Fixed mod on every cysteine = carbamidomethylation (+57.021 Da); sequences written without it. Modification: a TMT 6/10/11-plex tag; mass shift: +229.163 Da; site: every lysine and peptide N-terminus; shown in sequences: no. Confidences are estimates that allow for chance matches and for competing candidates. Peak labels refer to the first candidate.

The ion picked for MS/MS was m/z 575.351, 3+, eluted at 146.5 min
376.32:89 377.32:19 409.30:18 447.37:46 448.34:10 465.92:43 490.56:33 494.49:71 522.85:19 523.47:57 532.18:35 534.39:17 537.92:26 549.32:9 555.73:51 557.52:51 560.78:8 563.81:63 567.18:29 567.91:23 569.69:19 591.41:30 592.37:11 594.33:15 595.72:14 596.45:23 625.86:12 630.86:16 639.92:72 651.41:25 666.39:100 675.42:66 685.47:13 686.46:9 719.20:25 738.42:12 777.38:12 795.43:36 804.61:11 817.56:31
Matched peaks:
| m/z | ion |
|---|---|
| 376.32 | y1 +K |
| 447.37 | y2 +A |
| 534.39 | y3 +S |
| 591.41 | y4 +G |
| 532.18 | b8^2+ |
| 494.49 | b7-H2O^2+ |
| 569.69 | precursor-H2O^3+ |
| 377.32 | y1 iso1 |
| 448.34 | y2 iso1 |
| 592.37 | y4 iso1 |
First choice: IVFTITTGAGSAK 90%
Modifications: only the fixed ones; Formula: C73[13C]8H136N16[15N]2O22; Explained intensity: 27%; Backbone bonds with an ion: 5 of 12; Protein match: Histone-lysine N-methyltransferase, H3 lysine-79 specific (DOT1L, Q8TEK3); Precursor neutral mass: 1723.031 Da; Residues the ladder does not order: I1-G8

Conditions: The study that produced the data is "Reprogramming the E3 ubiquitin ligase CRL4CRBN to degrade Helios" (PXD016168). Material from Homo sapiens was analysed. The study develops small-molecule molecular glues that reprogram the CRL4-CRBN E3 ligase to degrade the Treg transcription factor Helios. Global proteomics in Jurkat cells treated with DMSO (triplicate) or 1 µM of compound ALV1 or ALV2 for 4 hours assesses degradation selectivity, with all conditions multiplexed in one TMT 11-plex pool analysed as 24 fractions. Sample details: run type: fraction series; strain: Jurkat; material: cells; health: T-cell acute lymphoblastic leukemia cell line; time: 4 hours; tmt channels: vehicle (DMSO) x3, ALV1 1 µM, ALV2 1 µM; fraction: 18. Digest: trypsin. The fragmentation method was CID, and the measurements were made on Orbitrap Fusion Lumos. Fragment tolerance: 0.5 m/z.